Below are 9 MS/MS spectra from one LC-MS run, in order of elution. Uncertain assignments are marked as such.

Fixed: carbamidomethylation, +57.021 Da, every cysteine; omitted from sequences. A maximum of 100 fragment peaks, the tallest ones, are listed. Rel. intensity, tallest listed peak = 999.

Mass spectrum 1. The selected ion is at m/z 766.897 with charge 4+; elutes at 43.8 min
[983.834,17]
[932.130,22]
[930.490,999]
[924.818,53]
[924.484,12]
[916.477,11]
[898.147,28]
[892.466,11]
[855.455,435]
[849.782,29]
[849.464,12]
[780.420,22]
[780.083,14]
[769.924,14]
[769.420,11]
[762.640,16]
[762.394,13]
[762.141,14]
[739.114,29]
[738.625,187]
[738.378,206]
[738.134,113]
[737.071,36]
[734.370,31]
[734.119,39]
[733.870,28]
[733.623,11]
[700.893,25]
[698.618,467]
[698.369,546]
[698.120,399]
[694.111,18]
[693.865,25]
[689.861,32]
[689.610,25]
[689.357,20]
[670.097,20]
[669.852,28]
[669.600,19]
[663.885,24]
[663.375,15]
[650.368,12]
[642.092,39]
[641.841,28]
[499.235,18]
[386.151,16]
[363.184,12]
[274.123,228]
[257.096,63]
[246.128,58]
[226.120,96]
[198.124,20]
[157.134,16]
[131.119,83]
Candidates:
- ICPQPEEHRIQHHTLLASPVRAEMGR selected as M+2 (prob. 90%)
Elemental formula: C130H212N44O38S2
Bond coverage: 10 of 25
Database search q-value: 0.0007
Protein: Alpha-2-macroglobulin (A2M, Q7SIH1)
Residues: 690-715
Explained peaks: 930.490 -> y24 3+, 698.369 -> y24 4+ isotope, 698.618 -> y24 4+ 2nd isotope, 855.455 -> y22 3+, 698.120 -> y24 4+, 274.123 -> b2, 226.120 -> internal PQ, 246.128 -> a2, 737.071 -> y19 3+, 898.147 -> y23 3+, 700.893 -> y13 2+, 780.420 -> y20 3+ isotope, 198.124 -> internal PQ-CO, 499.235 -> b4, 983.834 -> y25 3+, 386.151 -> internal CPQ, 780.083 -> y20 3+, 762.141 -> p-NH3 4+, 769.924 -> y14 2+ isotope, 762.394 -> internal PEEHRI, 650.368 -> y12 2+, 363.184 -> y3, 769.420 -> y14 2+

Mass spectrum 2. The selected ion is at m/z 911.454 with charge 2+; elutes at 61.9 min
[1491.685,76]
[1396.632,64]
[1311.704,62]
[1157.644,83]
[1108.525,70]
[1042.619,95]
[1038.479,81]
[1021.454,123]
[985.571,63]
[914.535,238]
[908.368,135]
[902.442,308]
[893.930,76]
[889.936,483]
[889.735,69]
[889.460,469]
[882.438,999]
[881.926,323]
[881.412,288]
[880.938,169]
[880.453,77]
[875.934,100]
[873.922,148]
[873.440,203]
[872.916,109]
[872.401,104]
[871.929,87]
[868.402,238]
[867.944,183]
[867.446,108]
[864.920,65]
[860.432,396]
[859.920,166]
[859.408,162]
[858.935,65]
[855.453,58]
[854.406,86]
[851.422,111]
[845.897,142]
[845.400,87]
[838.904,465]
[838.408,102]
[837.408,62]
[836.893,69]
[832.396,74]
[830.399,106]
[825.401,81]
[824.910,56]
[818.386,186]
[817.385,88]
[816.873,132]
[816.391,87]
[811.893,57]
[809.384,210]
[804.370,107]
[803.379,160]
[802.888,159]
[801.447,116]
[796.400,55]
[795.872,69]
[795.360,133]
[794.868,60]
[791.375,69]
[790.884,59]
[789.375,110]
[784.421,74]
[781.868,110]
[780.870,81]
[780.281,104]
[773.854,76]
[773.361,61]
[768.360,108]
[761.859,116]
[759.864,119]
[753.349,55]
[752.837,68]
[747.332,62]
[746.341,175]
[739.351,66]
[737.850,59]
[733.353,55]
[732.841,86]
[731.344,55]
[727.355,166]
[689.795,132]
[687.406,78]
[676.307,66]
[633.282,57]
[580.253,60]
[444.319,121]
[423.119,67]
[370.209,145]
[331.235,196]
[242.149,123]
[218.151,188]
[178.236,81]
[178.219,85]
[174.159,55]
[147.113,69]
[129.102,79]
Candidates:
- LQQLEDKLNNELLAK and an iron(III) ion in place of three protons (+52.911 Da), position not fixed by the fragments (prob. 90%)
Protein: Alpha-1-antiproteinase (SERPINA1, P34955)
Residues: 282-296
Explained peaks: 902.442 -> p-H2O 2+, 914.535 -> y8, 331.235 -> y3, 218.151 -> y2, 746.341 -> b12 2+, 802.888 -> b13 2+, 370.209 -> b3, 845.897 -> y14-H2O 2+, 908.368 -> b7, 689.795 -> b11 2+, 1021.454 -> b8, 242.149 -> b2, 444.319 -> y4, 801.447 -> y7, 781.868 -> y13-H2O 2+, 780.281 -> b6, 838.408 -> b14 2+, 1042.619 -> y9, 1157.644 -> y10, 129.102 -> y1-H2O, 687.406 -> y6, 1491.685 -> b12, 784.421 -> y7-NH3, 147.113 -> y1, 790.884 -> y13 2+

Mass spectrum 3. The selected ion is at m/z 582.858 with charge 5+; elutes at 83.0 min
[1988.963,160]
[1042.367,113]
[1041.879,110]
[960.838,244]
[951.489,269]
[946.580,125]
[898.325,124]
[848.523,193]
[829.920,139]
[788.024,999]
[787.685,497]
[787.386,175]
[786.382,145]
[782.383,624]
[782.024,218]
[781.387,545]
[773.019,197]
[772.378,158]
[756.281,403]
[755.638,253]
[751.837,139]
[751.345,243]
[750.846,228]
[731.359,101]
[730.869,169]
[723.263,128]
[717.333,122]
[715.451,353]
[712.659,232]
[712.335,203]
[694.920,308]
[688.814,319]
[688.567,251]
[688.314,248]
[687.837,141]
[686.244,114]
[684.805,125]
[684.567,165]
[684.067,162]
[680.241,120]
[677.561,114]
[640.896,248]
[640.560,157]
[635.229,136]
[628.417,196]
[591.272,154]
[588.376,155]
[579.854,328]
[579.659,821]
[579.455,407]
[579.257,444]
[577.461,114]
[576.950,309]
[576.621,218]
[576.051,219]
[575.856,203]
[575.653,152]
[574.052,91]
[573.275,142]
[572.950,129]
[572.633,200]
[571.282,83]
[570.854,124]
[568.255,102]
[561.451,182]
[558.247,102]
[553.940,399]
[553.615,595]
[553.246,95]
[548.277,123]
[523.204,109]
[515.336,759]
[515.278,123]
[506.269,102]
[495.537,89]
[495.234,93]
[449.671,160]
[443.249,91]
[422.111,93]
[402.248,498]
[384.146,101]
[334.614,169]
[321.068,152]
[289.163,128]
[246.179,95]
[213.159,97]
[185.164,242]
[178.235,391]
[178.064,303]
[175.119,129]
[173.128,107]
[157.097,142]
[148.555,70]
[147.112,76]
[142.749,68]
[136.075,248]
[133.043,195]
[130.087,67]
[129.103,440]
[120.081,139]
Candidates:
- CCTKPESERMPCTEDYLSLILNR, carrying a calcium ion in place of two protons (+37.947 Da) at an undetermined site (prob. 90%)
Protein: Albumin (ALB, P02769)
Residues: 460-482
Explained peaks: 788.024 -> y19 3+ isotope, 579.659 -> p-NH3 5+ isotope, 515.336 -> y4, 402.248 -> y3, 787.685 -> y19 3+, 579.257 -> p-H2O 5+, 579.455 -> p-NH3 5+, 715.451 -> y6, 579.854 -> p-NH3 5+ 2nd isotope, 694.920 -> b16 3+, 640.896 -> b15 3+ isotope, 136.075 -> Imm-Y, 712.335 -> y17 3+, 628.417 -> y5, 133.043 -> a1, 640.560 -> b15 3+, 321.068 -> b2, 687.837 -> y11 2+, 175.119 -> y1, 289.163 -> y2, 1041.879 -> b16 2+, 422.111 -> b3

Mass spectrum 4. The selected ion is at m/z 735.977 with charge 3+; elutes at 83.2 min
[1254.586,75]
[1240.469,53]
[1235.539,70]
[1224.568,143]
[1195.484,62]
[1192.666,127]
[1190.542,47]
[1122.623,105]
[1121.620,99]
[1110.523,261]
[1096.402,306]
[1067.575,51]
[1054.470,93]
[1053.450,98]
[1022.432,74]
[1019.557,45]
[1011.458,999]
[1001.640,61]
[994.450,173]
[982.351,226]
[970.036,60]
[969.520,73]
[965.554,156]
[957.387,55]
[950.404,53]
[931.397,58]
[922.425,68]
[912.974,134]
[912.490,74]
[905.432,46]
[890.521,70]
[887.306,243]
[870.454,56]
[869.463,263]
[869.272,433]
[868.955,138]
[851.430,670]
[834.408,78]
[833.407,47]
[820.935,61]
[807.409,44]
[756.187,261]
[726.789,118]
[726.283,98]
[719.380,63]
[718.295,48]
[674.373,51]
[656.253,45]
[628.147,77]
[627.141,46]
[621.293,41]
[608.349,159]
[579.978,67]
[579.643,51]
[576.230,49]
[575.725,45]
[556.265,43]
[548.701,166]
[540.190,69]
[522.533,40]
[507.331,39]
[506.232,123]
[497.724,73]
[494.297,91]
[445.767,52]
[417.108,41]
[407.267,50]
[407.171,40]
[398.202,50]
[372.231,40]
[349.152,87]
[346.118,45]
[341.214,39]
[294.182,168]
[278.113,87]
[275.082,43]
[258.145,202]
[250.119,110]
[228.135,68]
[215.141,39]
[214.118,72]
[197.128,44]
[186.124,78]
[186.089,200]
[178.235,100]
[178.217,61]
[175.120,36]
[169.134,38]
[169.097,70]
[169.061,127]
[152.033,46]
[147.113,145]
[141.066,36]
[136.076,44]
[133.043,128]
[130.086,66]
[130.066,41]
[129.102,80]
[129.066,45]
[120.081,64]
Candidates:
- GQCDLELINVCNENSLFK plus an iron(III) ion in place of three protons (+52.911 Da), site not determined (prob. 90%)
Explained peaks: 1011.458 -> y8, 851.430 -> y7, 869.272 -> b7, 1096.402 -> b9, 756.187 -> b6, 1110.523 -> y9, 982.351 -> b8, 186.089 -> b2, 294.182 -> y2, 608.349 -> y5, 147.113 -> y1, 1224.568 -> y10, 133.043 -> Imm-C(cam), 169.061 -> b2-NH3, 506.232 -> y8 2+, 494.297 -> y4, 129.102 -> y1-H2O, 834.408 -> y7-NH3, 186.124 -> internal NV-CO, 497.724 -> y8-NH3 2+, 214.118 -> internal NV, 228.135 -> internal IN, 130.086 -> y1-NH3, 120.081 -> Imm-F, 719.380 -> y6-H2O, 1195.484 -> b10, 407.267 -> y3, 833.407 -> y7-H2O, 627.141 -> b5, 346.118 -> b3, 275.082 -> internal CN

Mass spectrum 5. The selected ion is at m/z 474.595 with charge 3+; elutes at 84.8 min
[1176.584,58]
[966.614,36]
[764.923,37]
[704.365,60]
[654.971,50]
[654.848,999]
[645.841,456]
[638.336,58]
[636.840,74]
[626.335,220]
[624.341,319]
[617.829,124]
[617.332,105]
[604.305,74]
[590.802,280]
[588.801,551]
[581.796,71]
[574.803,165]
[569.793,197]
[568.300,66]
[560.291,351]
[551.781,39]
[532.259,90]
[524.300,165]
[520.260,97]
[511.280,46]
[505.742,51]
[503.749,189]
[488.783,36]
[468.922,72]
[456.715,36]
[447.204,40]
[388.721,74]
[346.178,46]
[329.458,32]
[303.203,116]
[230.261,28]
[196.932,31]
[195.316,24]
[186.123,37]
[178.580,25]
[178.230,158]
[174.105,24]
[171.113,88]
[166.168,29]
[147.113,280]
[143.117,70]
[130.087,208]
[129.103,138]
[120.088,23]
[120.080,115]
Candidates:
- LGLVGVNLSLDGVK and a calcium ion in place of two protons (+37.947 Da), position not fixed by the fragments (prob. 90%)
Protein: ATP-citrate synthase (Acly, Q91V92)
Residues: 69-82
Explained peaks: 654.848 -> y13 2+, 645.841 -> y13-H2O 2+, 147.113 -> y1, 626.335 -> y12 2+, 130.087 -> y1-NH3, 569.793 -> y11 2+, 129.103 -> y1-H2O, 617.829 -> y12-NH3 2+, 303.203 -> y3, 617.332 -> y12-H2O 2+, 520.260 -> y10 2+, 171.113 -> b2, 468.922 -> p-NH3 3+, 143.117 -> a2, 1176.584 -> b12

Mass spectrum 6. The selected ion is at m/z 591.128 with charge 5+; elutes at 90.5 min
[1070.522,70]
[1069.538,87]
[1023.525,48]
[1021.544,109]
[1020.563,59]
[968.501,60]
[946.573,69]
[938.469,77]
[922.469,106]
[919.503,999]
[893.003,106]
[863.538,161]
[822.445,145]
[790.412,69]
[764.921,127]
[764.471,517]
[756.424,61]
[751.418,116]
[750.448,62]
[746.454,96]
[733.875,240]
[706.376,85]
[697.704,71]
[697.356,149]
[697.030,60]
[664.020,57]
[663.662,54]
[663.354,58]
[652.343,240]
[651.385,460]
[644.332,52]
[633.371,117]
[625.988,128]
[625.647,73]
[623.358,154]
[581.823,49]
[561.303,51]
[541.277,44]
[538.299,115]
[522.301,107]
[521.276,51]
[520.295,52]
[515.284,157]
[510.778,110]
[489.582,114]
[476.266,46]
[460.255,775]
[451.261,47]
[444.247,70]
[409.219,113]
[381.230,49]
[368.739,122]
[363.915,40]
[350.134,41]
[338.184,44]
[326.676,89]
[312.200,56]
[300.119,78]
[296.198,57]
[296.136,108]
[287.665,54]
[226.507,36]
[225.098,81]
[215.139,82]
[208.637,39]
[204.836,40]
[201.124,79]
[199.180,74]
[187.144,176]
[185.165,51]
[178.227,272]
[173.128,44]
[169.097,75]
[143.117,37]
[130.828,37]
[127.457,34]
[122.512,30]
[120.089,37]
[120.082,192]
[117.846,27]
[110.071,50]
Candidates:
- LLSHSLLVTLASHLPSDFTPAVHASLD[-18.0106]K (prob. 50%)
- LLSHSLLVTLASHLPSDFTPAVHAS[-18.0106]LDK (prob. 35%)
Positional isomers that this scan does not fully resolve.
Protein: Hemoglobin subunit alpha (HBA, P01966)
Residues: 101-128
Explained peaks (top candidate): 919.503 -> y9, 460.255 -> y9 2+, 764.471 -> b7, 651.385 -> b6, 733.875 -> y14 2+, 652.343 -> y6, 120.082 -> Imm-F, 187.144 -> internal TL-CO, 863.538 -> b8, 515.284 -> y5, 822.445 -> y8, 625.988 -> y18 3+ isotope, 633.371 -> b6-H2O, 751.418 -> y7, 538.299 -> b5, 489.582 -> y14 3+, 409.219 -> internal LASH, 510.778 -> y10 2+, 296.136 -> internal ASH, 893.003 -> b17 2+, 746.454 -> b7-H2O, 326.676 -> y6 2+, 215.139 -> internal TL, 225.098 -> internal SH, 201.124 -> internal LS, 300.119 -> internal PSD, 169.097 -> internal PA, 199.180 -> a2, 625.647 -> y18 3+, 444.247 -> y4, 790.412 -> y15 2+, 946.573 -> b9-H2O, 697.030 -> y20 3+, 663.354 -> y19 3+, 296.198 -> b3-H2O, 520.295 -> b5-H2O, 110.071 -> Imm-H, 476.266 -> internal PAVHA, 173.128 -> internal LS-CO, 338.184 -> internal LSH, 350.134 -> internal SDF

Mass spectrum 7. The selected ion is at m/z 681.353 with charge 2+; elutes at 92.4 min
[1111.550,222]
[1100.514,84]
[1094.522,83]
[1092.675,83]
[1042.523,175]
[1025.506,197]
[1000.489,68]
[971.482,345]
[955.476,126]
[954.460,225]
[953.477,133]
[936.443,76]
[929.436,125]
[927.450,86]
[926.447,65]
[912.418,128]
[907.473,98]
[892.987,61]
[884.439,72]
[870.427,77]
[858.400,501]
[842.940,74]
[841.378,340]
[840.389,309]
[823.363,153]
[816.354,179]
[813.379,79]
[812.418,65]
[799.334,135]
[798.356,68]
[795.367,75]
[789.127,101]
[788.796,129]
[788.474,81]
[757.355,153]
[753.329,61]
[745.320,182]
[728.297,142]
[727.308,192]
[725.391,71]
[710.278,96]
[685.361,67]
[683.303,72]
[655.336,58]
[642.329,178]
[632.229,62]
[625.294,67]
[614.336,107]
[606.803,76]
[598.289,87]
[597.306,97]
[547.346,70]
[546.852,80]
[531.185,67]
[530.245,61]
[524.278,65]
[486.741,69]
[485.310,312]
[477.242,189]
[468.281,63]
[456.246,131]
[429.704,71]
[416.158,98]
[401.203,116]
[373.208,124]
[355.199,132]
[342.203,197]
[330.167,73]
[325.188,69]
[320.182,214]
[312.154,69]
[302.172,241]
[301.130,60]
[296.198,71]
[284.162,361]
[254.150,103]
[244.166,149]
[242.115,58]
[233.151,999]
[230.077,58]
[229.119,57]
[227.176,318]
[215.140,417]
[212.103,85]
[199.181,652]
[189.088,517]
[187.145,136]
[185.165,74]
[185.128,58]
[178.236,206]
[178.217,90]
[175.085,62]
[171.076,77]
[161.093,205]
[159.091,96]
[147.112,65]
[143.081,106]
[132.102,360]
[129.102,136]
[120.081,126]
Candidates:
- LLDNWDTLASTL (prob. 99%)
Elemental formula: C61H96N14O21
Bond coverage: 10 of 11
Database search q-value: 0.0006
Protein: Apolipoprotein A-I (APOA1, P15497)
Residues: 69-80
Explained peaks: 233.151 -> y2, 199.181 -> a2, 189.088 -> internal ST, 858.400 -> b7, 215.140 -> y2-H2O, 132.102 -> y1, 971.482 -> b8, 841.378 -> b7-NH3, 227.176 -> b2, 840.389 -> b7-H2O, 302.172 -> y3-H2O, 954.460 -> b8-NH3, 1111.550 -> b10-H2O, 320.182 -> y3, 161.093 -> internal ST-CO, 342.203 -> b3, 1025.506 -> b9-NH3, 642.329 -> b5, 1042.523 -> b9, 757.355 -> b6, 953.477 -> b8-H2O, 456.246 -> b4, 373.208 -> y4-H2O, 401.203 -> internal DTLA, 614.336 -> a5, 416.158 -> internal DNW, 159.091 -> Imm-W, 171.076 -> internal ST-H2O, 330.167 -> internal DTL, 312.154 -> internal DTL-H2O, 531.185 -> internal DNWD, 625.294 -> b5-NH3, 301.130 -> internal NW, 230.077 -> internal DN, 185.128 -> internal LA, 229.119 -> internal LD

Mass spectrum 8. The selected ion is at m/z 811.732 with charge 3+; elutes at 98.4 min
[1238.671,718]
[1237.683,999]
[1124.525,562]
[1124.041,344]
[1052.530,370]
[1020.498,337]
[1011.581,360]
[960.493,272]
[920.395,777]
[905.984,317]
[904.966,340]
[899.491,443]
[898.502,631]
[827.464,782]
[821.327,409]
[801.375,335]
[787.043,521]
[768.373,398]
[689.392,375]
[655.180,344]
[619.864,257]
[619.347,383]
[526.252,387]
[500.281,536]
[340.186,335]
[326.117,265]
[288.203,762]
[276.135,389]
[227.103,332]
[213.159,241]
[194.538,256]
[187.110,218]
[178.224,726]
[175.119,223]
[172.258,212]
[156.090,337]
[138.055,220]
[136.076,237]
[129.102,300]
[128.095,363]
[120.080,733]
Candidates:
- ESEACMLVFQPELADVLPDLR selected as M+1 (prob. 60%)
- ESEACMLVFQ[+0.9840]PELADVLPDLR (prob. 30%)
Deamidation and a 13C precursor both add about 1 Da.
Protein: Protein mono-ADP-ribosyltransferase PARP4 (Parp4, E9PYK3)
Residues: 845-865
Explained peaks (top candidate): 1237.683 -> y11, 827.464 -> y7, 920.395 -> b8, 288.203 -> y2, 120.080 -> Imm-F, 898.502 -> y8, 500.281 -> y4, 821.327 -> b7, 526.252 -> internal PELAD, 619.347 -> y11 2+, 1011.581 -> y9, 340.186 -> internal PEL, 175.119 -> y1

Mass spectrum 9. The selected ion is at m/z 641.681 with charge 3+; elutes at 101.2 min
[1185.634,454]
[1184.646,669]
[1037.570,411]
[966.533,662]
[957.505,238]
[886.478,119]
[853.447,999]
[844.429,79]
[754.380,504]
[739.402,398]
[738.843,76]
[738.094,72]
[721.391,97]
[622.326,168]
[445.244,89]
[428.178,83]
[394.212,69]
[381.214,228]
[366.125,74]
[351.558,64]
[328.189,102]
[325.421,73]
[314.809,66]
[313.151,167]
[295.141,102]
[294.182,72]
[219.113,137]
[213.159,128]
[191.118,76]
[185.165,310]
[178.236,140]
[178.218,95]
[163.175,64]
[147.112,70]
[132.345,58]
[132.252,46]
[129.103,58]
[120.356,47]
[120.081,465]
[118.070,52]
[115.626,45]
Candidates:
- VLDPNTVFALVN[-17.0265]YISFK (prob. 75%)
Explained peaks: 853.447 -> y7, 1184.646 -> y10, 966.533 -> y8, 754.380 -> y6, 120.081 -> Imm-F, 1037.570 -> y9, 739.402 -> b7, 185.165 -> a2, 957.505 -> b9, 381.214 -> y3, 622.326 -> b6-H2O, 313.151 -> internal PNT, 219.113 -> internal FA, 213.159 -> b2, 886.478 -> b8, 295.141 -> internal PNT-H2O, 328.189 -> b3, 721.391 -> b7-H2O, 428.178 -> internal DPNT, 191.118 -> internal FA-CO, 294.182 -> y2, 147.112 -> y1, 129.103 -> y1-H2O

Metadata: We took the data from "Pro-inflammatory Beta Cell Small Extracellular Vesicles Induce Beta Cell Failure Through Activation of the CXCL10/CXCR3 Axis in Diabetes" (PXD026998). The sample was prepared from Mus musculus. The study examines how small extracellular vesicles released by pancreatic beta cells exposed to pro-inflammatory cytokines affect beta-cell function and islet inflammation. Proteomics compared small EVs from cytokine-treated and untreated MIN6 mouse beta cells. Sample conditions: strain: MIN6; material: small extracellular vesicles from beta cells; treatment: pro-inflammatory cytokines. Enzyme: trypsin. Instrument: Orbitrap Fusion Lumos, HCD.